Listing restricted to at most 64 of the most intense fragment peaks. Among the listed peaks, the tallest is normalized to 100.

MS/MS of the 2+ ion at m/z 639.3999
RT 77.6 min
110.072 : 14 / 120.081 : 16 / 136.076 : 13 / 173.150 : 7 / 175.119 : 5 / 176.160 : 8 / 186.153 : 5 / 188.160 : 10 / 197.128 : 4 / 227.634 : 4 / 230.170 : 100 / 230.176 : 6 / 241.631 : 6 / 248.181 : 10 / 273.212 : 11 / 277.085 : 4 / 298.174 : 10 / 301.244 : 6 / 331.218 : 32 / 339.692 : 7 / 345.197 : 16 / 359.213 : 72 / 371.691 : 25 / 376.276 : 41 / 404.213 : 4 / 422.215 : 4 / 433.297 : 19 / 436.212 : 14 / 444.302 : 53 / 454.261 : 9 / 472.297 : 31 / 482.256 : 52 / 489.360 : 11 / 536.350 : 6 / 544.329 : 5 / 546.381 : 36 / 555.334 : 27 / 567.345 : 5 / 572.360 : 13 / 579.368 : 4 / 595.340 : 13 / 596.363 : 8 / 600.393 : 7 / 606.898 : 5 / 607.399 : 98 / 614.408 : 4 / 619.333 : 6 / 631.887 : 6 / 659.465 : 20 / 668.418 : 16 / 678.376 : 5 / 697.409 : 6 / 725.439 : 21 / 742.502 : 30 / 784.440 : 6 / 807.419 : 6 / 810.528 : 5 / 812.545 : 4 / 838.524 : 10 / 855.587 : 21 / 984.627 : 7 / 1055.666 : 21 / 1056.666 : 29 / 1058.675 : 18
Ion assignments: whole tag = 230.170, p-CH4SO++ = 607.399, b_1 = 359.213, a_2 = 444.302, y_1 = 376.276, y_3 = 546.381, a_1 = 331.218, b_2 = 472.297, y_5-CH4SO = 742.502, b_3-CH4SO = 555.334, b_5-CH4SO = 725.439, y_6-CH4SO = 855.587, y_4 = 659.465, b_4-CH4SO = 668.418, y_2 = 489.360, b_6-CH4SO = 838.524, b_3 = 619.333
Potential peptides:
1. [TMT6plex]-EIM[Oxidation]LGLK[TMT6plex] (99%)
Modified residues: a TMT 6/10/11-plex tag on the N-terminus, oxidation on M3 and a TMT 6/10/11-plex tag on K7
Error: +1.7 ppm
Explained intensity: 57%
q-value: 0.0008
From protein: Glutamine--fructose-6-phosphate aminotransferase [isomerizing] 1 (GFPT1, Q06210)
Location: 523-529
Measured neutral mass: 1276.785 Da

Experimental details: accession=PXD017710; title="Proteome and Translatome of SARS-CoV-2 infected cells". The sample was prepared from Homo sapiens. The sample: run type: fraction series; material: cells; fraction: 6. Proteins were subjected to digestion with trypsin. Setup: Q Exactive HF, HCD.